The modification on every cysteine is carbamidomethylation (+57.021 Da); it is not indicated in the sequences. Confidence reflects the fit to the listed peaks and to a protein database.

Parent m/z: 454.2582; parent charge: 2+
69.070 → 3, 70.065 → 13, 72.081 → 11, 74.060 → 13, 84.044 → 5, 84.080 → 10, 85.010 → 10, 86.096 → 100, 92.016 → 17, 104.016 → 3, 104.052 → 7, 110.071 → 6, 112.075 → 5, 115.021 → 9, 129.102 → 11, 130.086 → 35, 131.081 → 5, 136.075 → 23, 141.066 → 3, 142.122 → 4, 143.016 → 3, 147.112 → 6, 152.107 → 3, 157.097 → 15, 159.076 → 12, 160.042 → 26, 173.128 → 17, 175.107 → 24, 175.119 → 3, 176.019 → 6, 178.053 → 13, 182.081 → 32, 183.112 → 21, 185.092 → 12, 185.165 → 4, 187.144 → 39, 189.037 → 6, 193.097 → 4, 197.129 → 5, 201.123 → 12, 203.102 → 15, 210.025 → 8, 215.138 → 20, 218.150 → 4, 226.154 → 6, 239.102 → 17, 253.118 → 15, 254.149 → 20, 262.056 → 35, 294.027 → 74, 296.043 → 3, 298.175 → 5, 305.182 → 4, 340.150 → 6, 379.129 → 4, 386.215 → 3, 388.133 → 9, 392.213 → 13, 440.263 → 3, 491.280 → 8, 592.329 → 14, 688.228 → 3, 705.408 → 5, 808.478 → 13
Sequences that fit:
* TTLTVSSAK, 0.50
* TTITVSSAK, 0.50
The sequence fits with Ile and with Leu.
Precursor neutral mass: 906.502 Da
Annotated peaks for the leading candidate:
* 72.081 = imm. V
* 74.060 = a1
* 84.080 = imm. K-NH3
* 86.096 = imm. L/I
* 129.102 = y1-H2O
* 130.086 = y1-NH3
* 147.112 = y1
* 175.107 = a2
* 185.092 = b2-H2O
* 201.123 = y2-NH3
* 203.102 = b2
* 218.150 = y2
* 298.175 = b3-H2O
* 305.182 = y3
* 392.213 = y4
* 491.280 = y5
* 592.329 = y6
* 705.408 = y7

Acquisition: Source species: Mus musculus. The study examines how loss of the IQ-motif protein IQCN causes sperm head defects and fertilization failure. Calmodulin was immunoprecipitated from testes of wild-type and Iqcn knockout mice (two per group) and co-precipitated proteins were quantified label-free by LC-MS to find calmodulin-binding proteins altered by IQCN loss. Recorded for this sample: strain: C57BL/6J; material: testis; time: 8 weeks of age; extract: calmodulin immunoprecipitation eluate. Enzyme used for proteolysis: trypsin. Tandem mass spectra were obtained on Q Exactive HF. Charge deconvolution was applied to those fragments whose charge was readable.